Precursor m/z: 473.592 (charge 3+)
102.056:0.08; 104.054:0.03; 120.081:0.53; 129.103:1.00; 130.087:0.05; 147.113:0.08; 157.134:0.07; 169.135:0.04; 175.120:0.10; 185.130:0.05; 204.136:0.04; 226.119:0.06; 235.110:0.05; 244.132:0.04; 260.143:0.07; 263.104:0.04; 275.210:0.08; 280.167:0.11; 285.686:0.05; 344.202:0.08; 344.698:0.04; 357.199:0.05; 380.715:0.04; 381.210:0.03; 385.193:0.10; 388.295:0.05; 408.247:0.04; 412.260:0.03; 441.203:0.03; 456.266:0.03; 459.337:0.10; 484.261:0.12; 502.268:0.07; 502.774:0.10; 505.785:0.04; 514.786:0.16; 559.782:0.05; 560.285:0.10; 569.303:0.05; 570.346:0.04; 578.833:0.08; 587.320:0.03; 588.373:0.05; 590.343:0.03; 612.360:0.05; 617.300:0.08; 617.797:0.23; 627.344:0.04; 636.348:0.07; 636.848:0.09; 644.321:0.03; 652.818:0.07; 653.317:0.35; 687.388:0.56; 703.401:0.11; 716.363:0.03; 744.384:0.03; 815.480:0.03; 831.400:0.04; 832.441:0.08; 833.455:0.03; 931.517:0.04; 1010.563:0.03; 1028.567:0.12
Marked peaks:
y1	147.113
y2	275.210
y3	388.295
y4	459.337
y5	588.373
y6	703.401
y7	832.441
y8	931.517
y9	1028.567
y9^2	514.786
y10^2	578.833
y11^2	636.348
b2	263.104
b5	587.320
b6	716.363
b7	831.400
y1-18	129.103
y1-17	130.087
y5-18^2	285.686
y9-18	1010.563
y9-18^2	505.785
y11-18^2	627.344
b5-18	569.303
a2	235.110
int PVED	441.203
Imm-E	102.056
Imm-F	120.081
y11^2 iso1	636.848
Leading candidate: FDKPVEDEAIKK
Estimated confidence: confident
Modified residues: none | Monoisotopic mass: 1417.7453 Da | Share of listed intensity explained: 51% | Protein match: Protein-export membrane protein SecF (secF, Q72B21) | Protein positions: 58-69 | Measured neutral mass: 1417.754 Da | Residues the ladder does not order: none

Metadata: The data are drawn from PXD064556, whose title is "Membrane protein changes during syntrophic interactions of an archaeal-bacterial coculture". Species in the dataset: Nitratidesulfovibrio vulgaris str. Hildenborough and Methanococcus maripaludis S2. Conditions of this sample: material: whole cells; medium: CCMA medium, anaerobic, 37 °C; time: stationary phase. The digest was prepared with trypsin. Note that the data were acquired on Orbitrap Exploris 480 with HCD fragmentation.